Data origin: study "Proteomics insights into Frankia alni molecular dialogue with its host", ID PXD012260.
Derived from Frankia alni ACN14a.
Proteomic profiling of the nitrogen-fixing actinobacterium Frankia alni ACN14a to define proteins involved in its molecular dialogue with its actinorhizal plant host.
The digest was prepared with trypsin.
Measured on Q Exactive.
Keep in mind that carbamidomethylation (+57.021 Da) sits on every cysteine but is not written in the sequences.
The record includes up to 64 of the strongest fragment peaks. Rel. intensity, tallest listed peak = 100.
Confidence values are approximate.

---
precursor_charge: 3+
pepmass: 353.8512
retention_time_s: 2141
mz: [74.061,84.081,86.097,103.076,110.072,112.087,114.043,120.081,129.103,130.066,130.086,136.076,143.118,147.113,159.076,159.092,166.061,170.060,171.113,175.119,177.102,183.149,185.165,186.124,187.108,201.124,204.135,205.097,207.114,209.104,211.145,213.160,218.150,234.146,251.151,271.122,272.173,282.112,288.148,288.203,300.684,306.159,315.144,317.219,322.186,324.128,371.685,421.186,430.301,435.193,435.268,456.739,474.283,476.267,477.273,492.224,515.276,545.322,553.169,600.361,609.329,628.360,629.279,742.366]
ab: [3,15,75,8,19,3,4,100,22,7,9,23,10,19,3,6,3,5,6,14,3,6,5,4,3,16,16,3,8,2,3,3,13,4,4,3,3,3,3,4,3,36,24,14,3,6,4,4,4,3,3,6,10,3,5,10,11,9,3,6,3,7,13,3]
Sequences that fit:
1. FGLIHADMR [near certain]
Modified residues: none
Calculated monoisotopic mass: 1058.5331 Da
Error: -1.3 ppm
Source protein: Aminoglycoside phosphotransferase domain-containing protein (FRAAL5559, Q0REB8)
Species: Frankia alni
Order not shown by the fragments: none
Assignments: {"y1": 175.119, "y2": 306.159, "y3": 421.186, "y4": 492.224, "y5": 629.279, "y5^2": 315.144, "y6": 742.366, "y6^2": 371.685, "y8^2": 456.739, "b2": 205.097, "y2-H2O": 288.148, "a2": 177.102, "internal-GL-CO": 143.118, "internal-GL": 171.113, "internal-HA": 209.104, "internal-IH": 251.151, "internal-IHA": 322.186, "internal-HAD": 324.128, "internal-LIHA": 435.268, "imm L/I": 86.097, "imm H": 110.072, "imm R-NH3": 112.087, "imm F": 120.081}